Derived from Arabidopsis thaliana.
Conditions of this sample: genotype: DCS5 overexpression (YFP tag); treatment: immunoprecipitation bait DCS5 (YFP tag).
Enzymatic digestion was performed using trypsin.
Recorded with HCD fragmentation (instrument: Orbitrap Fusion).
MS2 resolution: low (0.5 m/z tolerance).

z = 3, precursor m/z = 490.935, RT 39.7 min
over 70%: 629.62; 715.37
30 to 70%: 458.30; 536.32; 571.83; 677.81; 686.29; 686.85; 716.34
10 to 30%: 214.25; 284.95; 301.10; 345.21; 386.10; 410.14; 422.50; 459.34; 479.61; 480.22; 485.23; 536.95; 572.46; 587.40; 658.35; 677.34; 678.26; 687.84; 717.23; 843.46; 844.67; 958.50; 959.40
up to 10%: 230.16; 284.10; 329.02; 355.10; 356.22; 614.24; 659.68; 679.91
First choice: VNDALDKGAEIAVR
Est. probability: 99%
Other possibilities: n/a
Modified residues: none
Monoisotopic mass: 1469.7838 Da
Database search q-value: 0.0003
What each peak is: 629.62: y12^2, 715.37: y7, 686.29: y13^2, 571.83: y11^2, 536.32: y10^2, 716.34: y7 isotope, 458.30: y4, 958.50: y9, 479.61: y9^2, 587.40: y5, 677.34: y13-H2O^2, 301.10: a3, 422.50: y8^2, 843.46: y8, 345.21: y3, 658.35: y6, 459.34: y4 isotope, 329.02: b3